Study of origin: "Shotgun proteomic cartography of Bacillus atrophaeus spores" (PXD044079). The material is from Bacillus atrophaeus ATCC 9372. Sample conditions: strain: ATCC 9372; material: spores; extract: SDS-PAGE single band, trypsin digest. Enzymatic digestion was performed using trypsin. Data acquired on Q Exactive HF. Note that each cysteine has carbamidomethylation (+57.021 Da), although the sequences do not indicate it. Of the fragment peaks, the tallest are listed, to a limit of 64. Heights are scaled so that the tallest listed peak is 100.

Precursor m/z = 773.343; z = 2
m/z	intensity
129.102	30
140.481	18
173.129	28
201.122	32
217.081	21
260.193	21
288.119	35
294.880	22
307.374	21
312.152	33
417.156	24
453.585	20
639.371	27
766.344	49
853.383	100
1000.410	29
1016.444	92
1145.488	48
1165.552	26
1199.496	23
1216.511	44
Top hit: ISEAEYSGYREGAN
Match confidence: very strong, 99%
Mods: none
Molecular formula: C65H96N18O26
Calculated mass: 1544.6743 Da
Backbone bonds with an ion: 7 of 13
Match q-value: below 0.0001
Source protein: Inhibitor of the autophosphorylation reaction of KinA (BATR1942_20755, A0ABM5M4H5)
Taxon: Bacillus atrophaeus
Residues the ladder does not order: I1-S2, G8-Y9, R10-N14
Peak labels: [(173.13, "a2"), (201.12, "b2"), (217.08, "int(SE)"), (288.12, "int(SEA)"), (312.15, "b3-H2O"), (417.16, "int(SEAE)"), (766.34, "y7"), (853.38, "y8"), (1000.41, "b9"), (1016.44, "y9"), (1145.49, "y10"), (1199.50, "y11-NH3"), (1216.51, "y11")]